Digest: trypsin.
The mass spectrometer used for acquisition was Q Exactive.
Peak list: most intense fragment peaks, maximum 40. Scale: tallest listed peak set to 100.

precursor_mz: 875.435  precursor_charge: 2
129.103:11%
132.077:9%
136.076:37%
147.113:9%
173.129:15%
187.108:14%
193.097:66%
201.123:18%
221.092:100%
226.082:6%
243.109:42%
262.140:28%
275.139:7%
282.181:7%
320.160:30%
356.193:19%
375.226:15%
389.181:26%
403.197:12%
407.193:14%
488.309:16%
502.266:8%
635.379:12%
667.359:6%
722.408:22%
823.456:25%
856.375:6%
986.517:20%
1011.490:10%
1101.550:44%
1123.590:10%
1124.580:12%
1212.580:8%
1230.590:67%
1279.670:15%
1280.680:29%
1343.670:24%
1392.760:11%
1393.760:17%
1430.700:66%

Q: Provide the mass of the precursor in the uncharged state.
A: The value is 1748.855 Da, the product of (m/z − 1.00728) and 2.

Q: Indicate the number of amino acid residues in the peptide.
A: The peptide has 15 residues.

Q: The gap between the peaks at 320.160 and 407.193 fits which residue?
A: Between the peaks lies a gap of 87.033, matching serine (S), for which the residue mass is 87.032.

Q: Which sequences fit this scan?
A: GYVSLEDYTSFLIDK
Posterior probability: 0.99

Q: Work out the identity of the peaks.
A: y1-H2O (129.103); imm. Y (136.076); y1 (147.113); internal SL-CO (173.129); internal VS (187.108); a2 (193.097); internal SL (201.123); b2 (221.092); y2 (262.140); b3 (320.160); y3 (375.226); b4-H2O (389.181); b4 (407.193); y4 (488.309); b5-H2O (502.266); y5 (635.379); y6 (722.408); y7 (823.456); y8 (986.517); y9 (1101.550); y10-H2O (1212.580); y10 (1230.590); y11 (1343.670); y12 (1430.700)

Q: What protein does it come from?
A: Spectrin alpha chain, erythrocytic 1 (Spta1, P08032), residues 2328 to 2342.

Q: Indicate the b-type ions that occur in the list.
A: b2, b3 and b4.